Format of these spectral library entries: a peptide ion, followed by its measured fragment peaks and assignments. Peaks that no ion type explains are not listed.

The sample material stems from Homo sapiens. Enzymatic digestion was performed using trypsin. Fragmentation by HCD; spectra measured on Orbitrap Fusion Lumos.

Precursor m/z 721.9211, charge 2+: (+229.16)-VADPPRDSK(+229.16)
230.170 <17> cleaved tag
301.243 <4> a_1
329.240 <5> b_1
351.216 <2> internal PPR
400.275 <4> b_2
416.249 <3> y_5++
456.261 <8> y_6-NH3++
463.309 <7> y_2
464.775 <100> y_6++
466.240 <3> internal DPPR
515.303 <47> b_3
578.340 <3> y_3
713.406 <6> p-NH3++
814.460 <4> y_5-NH3
911.514 <11> y_6-NH3
928.540 <48> y_6
980.539 <2> b_7
Est. probability: 0.99

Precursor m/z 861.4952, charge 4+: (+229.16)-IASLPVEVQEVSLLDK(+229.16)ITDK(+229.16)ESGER
175.118 <8> y_1
230.169 <19> cleaved tag
326.171 <20> internal PVE
343.254 <8> b_1
414.292 <8> b_2
448.215 <8> y_4
467.761 <10> y_6++
501.323 <26> b_3
540.983 <15> y_10+++
586.412 <7> a_4
596.397 <10> b_4-H2O
614.408 <100> b_4
802.451 <12> y_17+++
810.527 <27> b_6
810.971 <24> y_10++
835.472 <8> y_18+++
857.244 <8> p-NH3++++
857.492 <9> p-NH3++++ isotope
868.483 <10> y_11++
925.027 <13> y_12++
934.516 <19> y_6
939.572 <44> b_7
981.566 <9> y_13++
1025.084 <35> y_14++
1038.639 <15> b_8
1074.616 <23> y_15++
1130.631 <8> y_16-NH3++
1139.141 <24> y_16++
1194.656 <15> y_17-NH3++
1203.168 <20> y_17++
Est. probability: 0.99

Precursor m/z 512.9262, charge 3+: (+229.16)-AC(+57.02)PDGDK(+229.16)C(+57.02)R
175.119 <25> y_1
230.170 <85> cleaved tag
301.206 <22> b_1
346.708 <63> y_3++
432.732 <100> y_5++
461.239 <34> b_2
601.817 <10> b_7++
618.789 <11> y_8++
673.318 <49> b_4
681.825 <10> b_8++
845.366 <23> b_6
Est. probability: 0.99

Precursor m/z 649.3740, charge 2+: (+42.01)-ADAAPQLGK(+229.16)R
114.055 <7> b_1
175.119 <12> y_1
226.118 <15> internal PQ
229.082 <27> b_2
230.170 <15> cleaved tag
272.124 <21> a_3
300.119 <52> b_3
339.204 <6> internal PQL
371.156 <11> b_4
455.788 <17> y_6-NH3++
464.301 <71> y_6++
499.819 <19> y_7++
535.338 <100> y_8++
572.371 <12> y_3-NH3
589.399 <7> y_3
592.851 <10> y_9++
640.368 <6> p-H2O++
685.455 <12> y_4-NH3
702.480 <6> y_4
753.477 <10> internal PQLGK(+229.16)
813.515 <7> y_5-NH3
830.540 <4> y_5
910.564 <33> y_6-NH3
927.592 <76> y_6
998.627 <11> y_7
Est. probability: 0.99